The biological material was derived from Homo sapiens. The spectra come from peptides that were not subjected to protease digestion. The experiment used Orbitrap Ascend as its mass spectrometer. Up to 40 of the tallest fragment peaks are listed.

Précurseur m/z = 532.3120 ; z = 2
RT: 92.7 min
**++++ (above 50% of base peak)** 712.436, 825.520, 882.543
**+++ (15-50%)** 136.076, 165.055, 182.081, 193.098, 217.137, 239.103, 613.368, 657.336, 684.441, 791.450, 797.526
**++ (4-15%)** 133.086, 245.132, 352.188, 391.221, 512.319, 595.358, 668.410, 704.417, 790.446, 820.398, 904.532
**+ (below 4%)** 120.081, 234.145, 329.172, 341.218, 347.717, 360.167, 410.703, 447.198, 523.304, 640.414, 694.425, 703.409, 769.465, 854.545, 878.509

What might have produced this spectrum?
RLLETVLGY - confident

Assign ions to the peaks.
Y immonium at 136.076, y1 at 182.081, y2 at 239.103, b6-H2O(2+) at 347.717, y3 at 352.188, b4 at 512.319, p-H2O(2+) at 523.304, b5-H2O at 595.358, b5 at 613.368, a6 at 684.441, b6-H2O at 694.425, b6 at 712.436, a7 at 797.526, b7 at 825.520, a8 at 854.545, b8 at 882.543
Likely co-fragmented peptide: MLYPLSHGF/2 at m/z 532.77, with b2 at 245.132, y3 at 360.167, y4 at 447.198, y6 at 657.336, y7 at 820.398